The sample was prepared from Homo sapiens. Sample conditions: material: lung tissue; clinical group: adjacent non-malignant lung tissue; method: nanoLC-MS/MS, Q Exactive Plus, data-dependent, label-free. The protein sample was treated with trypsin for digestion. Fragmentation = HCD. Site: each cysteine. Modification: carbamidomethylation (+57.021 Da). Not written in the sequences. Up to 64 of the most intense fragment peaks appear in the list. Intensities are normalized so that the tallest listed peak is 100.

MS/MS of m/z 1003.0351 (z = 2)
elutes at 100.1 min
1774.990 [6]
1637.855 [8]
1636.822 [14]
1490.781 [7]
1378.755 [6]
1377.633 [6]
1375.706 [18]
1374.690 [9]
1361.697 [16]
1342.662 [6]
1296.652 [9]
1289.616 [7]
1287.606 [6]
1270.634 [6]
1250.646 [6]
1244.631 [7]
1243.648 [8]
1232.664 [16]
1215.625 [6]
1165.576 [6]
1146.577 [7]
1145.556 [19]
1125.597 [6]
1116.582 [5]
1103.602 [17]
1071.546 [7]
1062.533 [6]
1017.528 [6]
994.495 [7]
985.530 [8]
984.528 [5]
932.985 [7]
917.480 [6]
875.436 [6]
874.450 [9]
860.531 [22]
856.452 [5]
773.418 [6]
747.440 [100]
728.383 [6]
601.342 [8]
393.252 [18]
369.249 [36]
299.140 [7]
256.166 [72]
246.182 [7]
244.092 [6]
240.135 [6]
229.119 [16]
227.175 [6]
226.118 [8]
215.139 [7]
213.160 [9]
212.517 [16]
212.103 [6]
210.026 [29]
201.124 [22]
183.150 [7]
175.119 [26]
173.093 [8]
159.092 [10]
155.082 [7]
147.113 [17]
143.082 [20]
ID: (carb)-VLIFQEENEIPASVFVK 0.99
Mods: carbamylation on the N-terminus | Elemental formula: C93H145N21O28 | Monoisotopic mass: 2004.0568 Da | Intensity explained: 49% | Bond coverage: 11 of 16 | Taxon: Homo sapiens | Neutral mass: 2004.056 Da | Residues the ladder does not order: F4-Q5, N8-E9, P11-V14
Identified fragments: b1 = 143.082 | y1 = 147.113 | int(LI) = 227.175 | int(EN) = 244.092 | y2 = 246.182 | b2 = 256.166 | b3 = 369.249 | y3 = 393.252 | y7 = 747.440 | b6 = 773.418 | y8 = 860.531 | y10 = 1103.602 | b9 = 1145.556 | y11-NH3 = 1215.625 | y11 = 1232.664 | y12 = 1361.697 | y14 = 1636.822